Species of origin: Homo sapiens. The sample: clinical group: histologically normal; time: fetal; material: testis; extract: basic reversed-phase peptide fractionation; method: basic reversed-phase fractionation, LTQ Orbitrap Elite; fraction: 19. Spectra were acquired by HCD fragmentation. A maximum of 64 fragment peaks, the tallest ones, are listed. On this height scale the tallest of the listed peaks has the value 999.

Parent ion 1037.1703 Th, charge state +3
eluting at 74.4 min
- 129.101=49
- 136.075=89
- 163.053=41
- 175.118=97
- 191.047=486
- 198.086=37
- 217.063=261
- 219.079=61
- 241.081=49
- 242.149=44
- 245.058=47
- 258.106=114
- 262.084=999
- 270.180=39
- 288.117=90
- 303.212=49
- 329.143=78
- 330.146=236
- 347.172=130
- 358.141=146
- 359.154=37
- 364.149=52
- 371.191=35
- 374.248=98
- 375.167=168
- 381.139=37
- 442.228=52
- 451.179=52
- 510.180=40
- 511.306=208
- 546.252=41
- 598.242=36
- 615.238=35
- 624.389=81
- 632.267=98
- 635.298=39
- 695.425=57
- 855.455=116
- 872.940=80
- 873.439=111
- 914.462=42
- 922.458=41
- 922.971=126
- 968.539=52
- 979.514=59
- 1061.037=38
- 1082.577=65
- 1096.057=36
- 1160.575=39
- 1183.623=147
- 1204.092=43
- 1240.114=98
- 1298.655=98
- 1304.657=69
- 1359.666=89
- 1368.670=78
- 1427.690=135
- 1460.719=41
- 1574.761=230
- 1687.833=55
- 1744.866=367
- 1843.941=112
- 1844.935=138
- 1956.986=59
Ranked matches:
1. (carb)-M(ox)ALQEASEAYLVGLFEDTNLC(cam)AIHAKR - very high, 99%
Modifications: carbamylation on the N-terminus, oxidation on M1 and carbamidomethylation on C21
Elemental formula: C134H213N37O44S2
Calculated monoisotopic mass: 3108.5009 Da
Explained intensity: 76%
Taxon: Homo sapiens
Measured neutral mass: 3108.489 Da
Annotation:
262.084 → b2
191.047 → b1
1744.866 → y15
1574.761 → y13
511.306 → y4
375.167 → b3
1183.623 → y10
1844.935 → y16 isotope
1427.690 → y12
347.172 → a3
855.455 → y7
258.106 → int QE
1843.941 → y16
873.439 → y15²⁺ isotope
1298.655 → y11
374.248 → y3
632.267 → b5
175.118 → y1
288.117 → int EAS
136.075 → imm(Y)
1359.666 → y24-NH3²⁺
624.389 → y5
872.940 → y15²⁺
329.143 → int QEA
1082.577 → y9
695.425 → y6
1687.833 → y14
968.539 → y8
451.179 → int SEAY
364.149 → int EAY
442.228 → int ALQE
303.212 → y2
242.149 → int LQ
1204.092 → y21²⁺
163.053 → a1
922.458 → y16²⁺
270.180 → int LVG
1160.575 → y20²⁺
198.086 → b2-CH4SO
359.154 → int ASEA
1096.057 → y19²⁺
615.238 → b5-NH3
371.191 → int LQE